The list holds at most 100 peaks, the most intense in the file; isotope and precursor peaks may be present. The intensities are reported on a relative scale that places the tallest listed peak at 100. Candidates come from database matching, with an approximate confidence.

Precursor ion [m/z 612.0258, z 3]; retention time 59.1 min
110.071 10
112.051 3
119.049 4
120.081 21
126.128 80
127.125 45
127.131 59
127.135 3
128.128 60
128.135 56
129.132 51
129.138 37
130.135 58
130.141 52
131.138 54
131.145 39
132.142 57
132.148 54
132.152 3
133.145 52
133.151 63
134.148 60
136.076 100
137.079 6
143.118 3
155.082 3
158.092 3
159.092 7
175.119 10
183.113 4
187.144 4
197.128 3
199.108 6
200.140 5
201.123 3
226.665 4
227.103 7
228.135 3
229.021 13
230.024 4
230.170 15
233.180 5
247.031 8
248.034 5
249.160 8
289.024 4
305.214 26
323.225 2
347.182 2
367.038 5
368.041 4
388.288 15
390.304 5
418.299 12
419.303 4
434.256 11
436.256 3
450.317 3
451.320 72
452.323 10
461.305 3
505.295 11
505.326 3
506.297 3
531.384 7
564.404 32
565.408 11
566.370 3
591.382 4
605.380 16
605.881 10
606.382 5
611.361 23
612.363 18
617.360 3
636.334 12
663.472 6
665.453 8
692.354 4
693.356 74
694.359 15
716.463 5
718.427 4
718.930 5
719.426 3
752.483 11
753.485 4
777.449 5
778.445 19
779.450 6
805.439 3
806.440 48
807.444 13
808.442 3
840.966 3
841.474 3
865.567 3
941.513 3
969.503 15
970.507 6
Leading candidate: (tmtpro)-EAMGIYISTLK(tmtpro) [very high]
Molecular formula: C71[13C]14H142N14[15N]4O23S
Theoretical neutral mass: 1833.0567 Da
Mass error: -0.6 ppm
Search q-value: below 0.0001
Source protein: Activator of 90 kDa heat shock protein ATPase homolog 1 (AHSA1, O95433)
Residues: 146-156
Peak annotations: 126.128 (reporter ion); 127.125 (reporter ion); 127.131 (reporter ion); 127.135 (reporter ion); 128.128 (reporter ion); 128.135 (reporter ion); 129.132 (reporter ion); 129.138 (reporter ion); 130.135 (reporter ion); 130.141 (reporter ion); 131.138 (reporter ion); 131.145 (reporter ion); 132.142 (reporter ion); 132.148 (reporter ion); 132.152 (reporter ion); 133.145 (reporter ion); 133.151 (reporter ion); 134.148 (reporter ion); 136.076 (immonium Y); 137.079 (immonium Y 13C); 183.113 (internal IS-H2O); 201.123 (internal IS); 305.214 (tag ion); 434.256 (b1); 451.320 (y1); 452.323 (y1 13C); 505.295 (b2); 506.297 (b2 13C); 564.404 (y2); 565.408 (y2 13C); 636.334 (b3); 665.453 (y3); 693.356 (b4); 694.359 (b4 13C); 752.483 (y4); 753.485 (y4 13C); 778.445 (a5); 779.450 (a5 13C); 806.440 (b5); 807.444 (b5 13C); 808.442 (b5 13C2); 865.567 (y5); 941.513 (a6); 969.503 (b6); 970.507 (b6 13C)

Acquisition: The sample material stems from Homo sapiens. Experimental condition: strain: LNCaP; material: nuclear lysate. Peptides were produced with trypsin as the protease. Fragmentation was carried out by HCD, with Orbitrap Exploris 480 as the instrument.